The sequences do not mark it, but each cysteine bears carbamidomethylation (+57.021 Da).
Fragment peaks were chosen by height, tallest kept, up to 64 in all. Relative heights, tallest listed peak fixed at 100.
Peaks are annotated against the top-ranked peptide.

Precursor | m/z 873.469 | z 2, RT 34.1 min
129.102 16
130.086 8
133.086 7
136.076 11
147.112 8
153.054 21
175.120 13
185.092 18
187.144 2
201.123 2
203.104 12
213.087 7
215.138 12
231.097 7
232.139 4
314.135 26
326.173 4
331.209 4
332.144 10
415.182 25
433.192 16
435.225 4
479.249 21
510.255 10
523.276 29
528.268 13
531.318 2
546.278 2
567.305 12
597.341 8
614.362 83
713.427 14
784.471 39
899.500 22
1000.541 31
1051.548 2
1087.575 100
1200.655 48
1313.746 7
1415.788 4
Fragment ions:
- y1, 175.120
- b2-H2O, 185.092
- int(TL-CO), 187.144
- int(LS), 201.123
- b2, 203.104
- int(TE-H2O), 213.087
- int(TL), 215.138
- int(TE), 231.097
- y2, 232.139
- b3-H2O, 314.135
- y3, 331.209
- b3, 332.144
- b4-H2O, 415.182
- b4, 433.192
- b5-H2O, 528.268
- b5, 546.278
- y6-NH3, 597.341
- y6, 614.362
- y7, 713.427
- y8, 784.471
- y9, 899.500
- y10, 1000.541
- y11, 1087.575
- y12, 1200.655
- y13, 1313.746
Proposed sequence: TTETLLSTDAVPSVVGR - high, 99%
Monoisotopic mass: 1744.9207 Da | Bond coverage: 13 of 16 | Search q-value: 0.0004 | Residues whose order the peaks leave open: P12-V14

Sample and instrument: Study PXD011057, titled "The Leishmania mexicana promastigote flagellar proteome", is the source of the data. organism=Leishmania mexicana MHOM/GT/2001/U1103. Recorded for this sample: run type: fraction series; time: promastigote stage; material: deflagellated cell bodies; extract: detergent-soluble (1% octylglucoside supernatant); fraction: gel slice 3. Proteolytic enzyme: trypsin. Analysis was carried out on Q Exactive.